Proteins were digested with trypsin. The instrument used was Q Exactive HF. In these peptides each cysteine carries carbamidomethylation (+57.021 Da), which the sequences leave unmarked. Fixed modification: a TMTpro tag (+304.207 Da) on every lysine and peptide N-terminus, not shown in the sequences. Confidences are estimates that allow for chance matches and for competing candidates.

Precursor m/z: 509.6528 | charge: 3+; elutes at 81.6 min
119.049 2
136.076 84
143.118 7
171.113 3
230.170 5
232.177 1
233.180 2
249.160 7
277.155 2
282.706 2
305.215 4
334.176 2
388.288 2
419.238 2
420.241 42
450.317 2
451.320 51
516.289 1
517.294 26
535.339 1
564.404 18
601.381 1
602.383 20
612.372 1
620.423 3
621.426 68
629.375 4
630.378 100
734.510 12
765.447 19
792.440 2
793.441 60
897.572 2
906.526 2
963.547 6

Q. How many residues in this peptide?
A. 8 residues in total.

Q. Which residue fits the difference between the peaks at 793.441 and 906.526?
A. The interval measures 113.085 and matches leucine or isoleucine (L/I), residue mass 113.084.

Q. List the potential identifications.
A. DPLYIGLK
ID confidence: very strong
Could also be: n/a

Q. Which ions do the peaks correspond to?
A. 630.378 is b3, 136.076 is Imm-Y, 621.426 is y3, 793.441 is b4, 451.320 is y1, 420.241 is b1, 517.294 is b2, 602.383 is a3, 765.447 is a4, 564.404 is y2, 734.510 is y4, 143.118 is int. IG-CO, 249.160 is int. LY-CO, 963.547 is b6, 305.215 is intact tag, 171.113 is int. IG, 897.572 is y5, 906.526 is b5, 277.155 is int. LY, 334.176 is int. YIG, 282.706 is y2^2, 612.372 is b3-H2O

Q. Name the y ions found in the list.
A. y1, y2, y3, y4 and y5.